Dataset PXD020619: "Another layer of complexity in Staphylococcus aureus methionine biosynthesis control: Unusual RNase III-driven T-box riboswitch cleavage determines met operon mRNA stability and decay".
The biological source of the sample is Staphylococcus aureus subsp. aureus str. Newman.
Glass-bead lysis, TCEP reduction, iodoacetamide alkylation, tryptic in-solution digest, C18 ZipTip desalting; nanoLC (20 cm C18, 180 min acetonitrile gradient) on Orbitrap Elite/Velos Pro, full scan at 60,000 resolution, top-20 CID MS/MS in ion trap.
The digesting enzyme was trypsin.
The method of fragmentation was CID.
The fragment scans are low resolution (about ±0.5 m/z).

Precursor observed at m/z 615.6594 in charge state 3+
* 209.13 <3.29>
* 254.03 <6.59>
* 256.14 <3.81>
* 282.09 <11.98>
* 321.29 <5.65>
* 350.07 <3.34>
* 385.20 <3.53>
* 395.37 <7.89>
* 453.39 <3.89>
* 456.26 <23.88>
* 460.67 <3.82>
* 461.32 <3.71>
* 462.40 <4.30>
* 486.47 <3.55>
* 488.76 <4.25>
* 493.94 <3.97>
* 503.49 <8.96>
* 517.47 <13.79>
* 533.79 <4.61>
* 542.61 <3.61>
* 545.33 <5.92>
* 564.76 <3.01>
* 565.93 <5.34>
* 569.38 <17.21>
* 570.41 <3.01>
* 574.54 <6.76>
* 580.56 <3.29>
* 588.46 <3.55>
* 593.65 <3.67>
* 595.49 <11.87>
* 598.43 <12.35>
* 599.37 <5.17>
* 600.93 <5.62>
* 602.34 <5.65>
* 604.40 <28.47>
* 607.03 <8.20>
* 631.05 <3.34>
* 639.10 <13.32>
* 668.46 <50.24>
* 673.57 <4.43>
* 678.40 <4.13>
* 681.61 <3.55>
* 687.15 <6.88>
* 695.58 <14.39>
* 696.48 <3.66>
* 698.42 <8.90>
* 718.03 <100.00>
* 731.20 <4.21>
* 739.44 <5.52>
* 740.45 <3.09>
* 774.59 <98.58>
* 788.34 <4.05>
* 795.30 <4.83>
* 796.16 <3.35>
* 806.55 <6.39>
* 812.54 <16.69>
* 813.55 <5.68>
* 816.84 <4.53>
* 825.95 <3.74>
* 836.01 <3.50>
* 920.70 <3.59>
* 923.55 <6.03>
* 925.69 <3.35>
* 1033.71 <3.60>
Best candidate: GHDK[Label:13C(6)15N(2)]VFDILNEIAEAR[Label:13C(6)15N(4)]
Confidence: 0.99
Molecular formula: C68[13C]12H127N17[15N]6O26; Theoretical neutral mass: 1843.9547 Da; Matched intensity: 23%; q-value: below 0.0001; Precursor neutral mass: 1843.956 Da; Residues the ladder does not order: G1-H2, D3-V5, F6-L9, A15-R16
Peak annotations: 256.14: y2, 282.09: a3, 385.20: y3, 456.26: y4, 517.47: b9++, 545.33: b5, 569.38: y5, 570.41: y5 isotope, 639.10: b11++, 695.58: b12++, 698.42: y6, 812.54: y7, 813.55: y7 isotope, 825.95: y14++, 1033.71: b9